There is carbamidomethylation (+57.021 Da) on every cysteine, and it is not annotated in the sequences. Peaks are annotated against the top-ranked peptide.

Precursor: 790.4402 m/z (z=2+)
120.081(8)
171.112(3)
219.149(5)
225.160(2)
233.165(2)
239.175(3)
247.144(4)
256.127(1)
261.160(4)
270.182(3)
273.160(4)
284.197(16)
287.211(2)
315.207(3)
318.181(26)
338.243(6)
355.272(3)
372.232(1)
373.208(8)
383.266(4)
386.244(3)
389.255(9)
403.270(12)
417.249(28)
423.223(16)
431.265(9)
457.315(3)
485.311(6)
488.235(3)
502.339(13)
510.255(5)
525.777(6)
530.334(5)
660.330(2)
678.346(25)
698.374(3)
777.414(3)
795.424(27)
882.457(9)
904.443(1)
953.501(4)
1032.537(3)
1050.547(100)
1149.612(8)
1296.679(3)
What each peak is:
* 373.208 = y3 +PEK
* 488.235 = y4 +D
* 698.374 = y6 +PL
* 795.424 = y7 +P
* 882.457 = y8 +S
* 953.501 = y9 +A
* 1050.547 = y10 +P
* 525.777 = y10²⁺
* 1149.612 = y11 +V
* 1296.679 = y12 +F
* 171.112 = b2 +IG
* 284.197 = b3 +L
* 431.265 = b4 +F
* 530.334 = b5 +V
* 777.414 = y7-H2O
* 1032.537 = y10-H2O
* 403.270 = a4
* 502.339 = a5
* 219.149 = int(FV-CO)
* 233.165 = int(LF-CO)
* 247.144 = int(FV)
* 256.127 = int(PAS)
* 261.160 = int(LF)
* 318.181 = int(GLF)
* 417.249 = int(GLFV)
* 423.223 = int(PPLD)
* 120.081 = imm(F)
Top hit: IGLFVPASPPLDPEK (almost certain, 99%)
Explained intensity: 80%
Cleavages seen: 10 of 14
From protein: NAD-dependent protein lipoamidase sirtuin-4, mitochondrial (SIRT4, Q9Y6E7)
Location: 29-43
Observed mass: 1578.866 Da

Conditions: The sample under study is from Homo sapiens. These are HCD spectra.